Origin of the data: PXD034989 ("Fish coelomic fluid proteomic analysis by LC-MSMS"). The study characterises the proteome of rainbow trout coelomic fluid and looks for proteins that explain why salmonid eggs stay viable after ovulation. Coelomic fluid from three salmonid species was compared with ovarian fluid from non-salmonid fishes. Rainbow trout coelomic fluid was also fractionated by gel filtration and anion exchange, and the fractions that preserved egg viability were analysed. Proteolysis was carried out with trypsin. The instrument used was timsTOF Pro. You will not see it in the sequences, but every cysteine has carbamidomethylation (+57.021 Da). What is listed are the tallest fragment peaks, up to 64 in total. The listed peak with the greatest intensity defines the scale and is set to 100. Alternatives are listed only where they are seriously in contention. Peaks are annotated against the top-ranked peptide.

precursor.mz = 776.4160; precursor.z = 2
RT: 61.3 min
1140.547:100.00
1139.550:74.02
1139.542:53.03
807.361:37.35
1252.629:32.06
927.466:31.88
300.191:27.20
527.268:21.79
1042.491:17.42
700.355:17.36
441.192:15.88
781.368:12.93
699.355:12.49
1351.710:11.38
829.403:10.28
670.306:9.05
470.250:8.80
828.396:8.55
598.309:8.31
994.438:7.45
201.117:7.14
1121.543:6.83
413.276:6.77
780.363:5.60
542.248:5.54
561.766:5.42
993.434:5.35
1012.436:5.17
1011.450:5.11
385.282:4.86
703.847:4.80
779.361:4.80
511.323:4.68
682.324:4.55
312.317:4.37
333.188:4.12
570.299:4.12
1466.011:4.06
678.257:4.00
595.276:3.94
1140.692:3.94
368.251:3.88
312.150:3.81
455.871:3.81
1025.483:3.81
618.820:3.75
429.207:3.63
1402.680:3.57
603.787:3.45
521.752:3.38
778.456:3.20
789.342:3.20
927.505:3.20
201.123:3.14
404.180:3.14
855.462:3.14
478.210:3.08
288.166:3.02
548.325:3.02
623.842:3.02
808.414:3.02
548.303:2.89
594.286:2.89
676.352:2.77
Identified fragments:
333.188  y(2) +WK
470.250  y(3) +H
527.268  y(4) +G
598.309  y(5) +A
699.355  y(6) +T
828.396  y(7) +E
927.466  y(8) +V
1042.491  y(9) +D
521.752  y(9)^2
1139.550  y(10) +P
1252.629  y(11) +I
1351.710  y(12) +V
676.352  y(12)^2
201.123  b(2) +SI
300.191  b(3) +V
413.276  b(4) +I
682.324  y(6)-NH3
1121.543  y(10)-H2O
561.766  y(10)-NH3^2
385.282  a(4)
542.248  int PDVET
1140.547  y(10)+i
Call: SIVIPDVETAGHWK
Reliability: 99%
PTMs: none
Elemental formula: C71H110N18O21
Calculated monoisotopic mass: 1550.8093 Da
Precursor error: +5.3 ppm
Explained intensity: 57%
Cleavages seen: 11 of 13
Residues whose order the peaks leave open: S1-I2, W13-K14